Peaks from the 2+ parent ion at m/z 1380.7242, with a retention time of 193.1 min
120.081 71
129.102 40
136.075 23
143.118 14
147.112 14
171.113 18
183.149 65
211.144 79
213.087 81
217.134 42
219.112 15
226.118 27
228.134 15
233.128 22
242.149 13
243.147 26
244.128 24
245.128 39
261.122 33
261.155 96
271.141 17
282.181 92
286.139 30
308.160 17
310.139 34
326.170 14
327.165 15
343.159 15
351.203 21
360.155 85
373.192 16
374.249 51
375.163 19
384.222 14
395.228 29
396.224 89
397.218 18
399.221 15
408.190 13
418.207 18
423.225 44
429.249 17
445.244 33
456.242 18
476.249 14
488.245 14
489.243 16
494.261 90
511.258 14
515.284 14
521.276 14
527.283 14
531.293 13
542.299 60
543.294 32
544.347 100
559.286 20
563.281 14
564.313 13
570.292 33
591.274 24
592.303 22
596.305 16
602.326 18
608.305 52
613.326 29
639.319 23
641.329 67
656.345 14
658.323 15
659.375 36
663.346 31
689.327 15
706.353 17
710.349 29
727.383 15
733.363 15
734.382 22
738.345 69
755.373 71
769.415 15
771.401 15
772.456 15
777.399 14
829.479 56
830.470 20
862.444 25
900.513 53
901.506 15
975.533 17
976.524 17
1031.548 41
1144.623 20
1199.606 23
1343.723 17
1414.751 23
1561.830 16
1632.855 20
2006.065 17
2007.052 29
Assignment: FPDPLANPYLAFAAQLMAGLDGIINK
Chance of being right: 99%
Other contenders: -
Modifications: none | Monoisotopic mass: 2759.4357 Da | Precursor mass error: -0.7 ppm | Protein's organism: Proteus mirabilis
Peak assignments: 120.08 [imm F]; 129.10 [y1-H2O]; 136.08 [imm Y]; 147.11 [y1]; 217.13 [a2]; 242.15 [int. AGL]; 244.13 [y2-NH3]; 245.13 [b2]; 261.16 [y2]; 271.14 [int. AAQ]; 282.18 [int. PLA]; 286.14 [int. GLD]; 310.14 [int. PDP]; 326.17 [int. DPL]; 343.16 [int. GLDG]; 360.16 [b3]; 373.19 [int. QLM]; 375.16 [int. NPY]; 384.22 [int. AAQL]; 396.22 [int. PLAN]; 399.22 [int. LDGI]; 418.21 [int. FAAQ]; 423.23 [int. PDPL]; 445.24 [int. PYLA]; 494.26 [int. PDPLA]; 542.30 [a5]; 544.35 [y5]; 570.29 [b5]; 608.31 [int. PDPLAN]; 641.33 [b6]; 659.38 [y6]; 663.35 [int. PYLAFA]; 738.35 [b7-NH3]; 755.37 [b7]; 772.46 [y7]; 829.48 [y8]; 900.51 [y9]; 1031.55 [y10]; 1144.62 [y11]; 1199.61 [b11]; 1343.72 [y13]; 1414.75 [y14]; 1561.83 [y15]; 1632.86 [y16]; 2006.07 [y19]; 2007.05 [y19 isotope]

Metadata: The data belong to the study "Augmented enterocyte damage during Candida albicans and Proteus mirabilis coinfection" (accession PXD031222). Organisms in this study: Candida albicans and Proteus mirabilis HI4320. Sample conditions: strain: HI4320; medium: KBM cell culture medium; treatment: none (unconditioned medium); time: 5 h. Digested with trypsin. Acquisition was done on Q Exactive HF.